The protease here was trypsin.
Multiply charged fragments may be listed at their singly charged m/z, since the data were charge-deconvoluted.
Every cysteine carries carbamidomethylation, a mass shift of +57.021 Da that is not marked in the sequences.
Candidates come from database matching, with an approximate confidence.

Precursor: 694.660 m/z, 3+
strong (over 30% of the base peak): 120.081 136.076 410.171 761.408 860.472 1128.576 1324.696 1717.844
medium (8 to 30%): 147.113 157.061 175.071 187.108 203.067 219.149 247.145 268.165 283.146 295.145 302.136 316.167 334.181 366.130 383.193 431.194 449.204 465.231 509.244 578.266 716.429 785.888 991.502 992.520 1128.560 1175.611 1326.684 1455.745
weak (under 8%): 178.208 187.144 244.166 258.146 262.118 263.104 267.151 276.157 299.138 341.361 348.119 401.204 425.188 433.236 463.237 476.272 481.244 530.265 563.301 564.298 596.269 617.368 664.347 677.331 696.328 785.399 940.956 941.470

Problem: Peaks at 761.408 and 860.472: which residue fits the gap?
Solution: A gap of 99.064 fits valine (V), residue mass 99.068.

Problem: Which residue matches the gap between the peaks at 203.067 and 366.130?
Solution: The separation is 163.063, consistent with tyrosine (Y) at residue mass 163.063.

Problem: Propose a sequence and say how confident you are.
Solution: {"SDYFNMPVHMVPTSTVEK": "99%"}

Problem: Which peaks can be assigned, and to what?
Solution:
136.08 → immonium Y
761.41 → y7
1324.70 → y12
860.47 → y8
120.08 → immonium F
1128.58 → y10
1455.75 → y13
203.07 → b2
366.13 → b3
175.07 → a2
147.11 → y1
465.23 → MPVH internal
991.50 → y9
564.30 → PVHMV internal
785.40 → y14²⁺
262.12 → FN internal
276.16 → y2
664.35 → y6
258.15 → y2-H2O
563.30 → y5
476.27 → y4
348.12 → b3-H2O

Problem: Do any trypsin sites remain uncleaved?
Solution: No missed cleavages.

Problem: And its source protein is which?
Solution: [histone H3]-trimethyl-L-lysine(4) demethylase (SFRICE_002305, A0A2H1W9J5, Spodoptera frugiperda), residues 413 to 430; the same sequence is also encoded elsewhere (other genes: 2).

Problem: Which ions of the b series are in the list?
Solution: b2 and b3.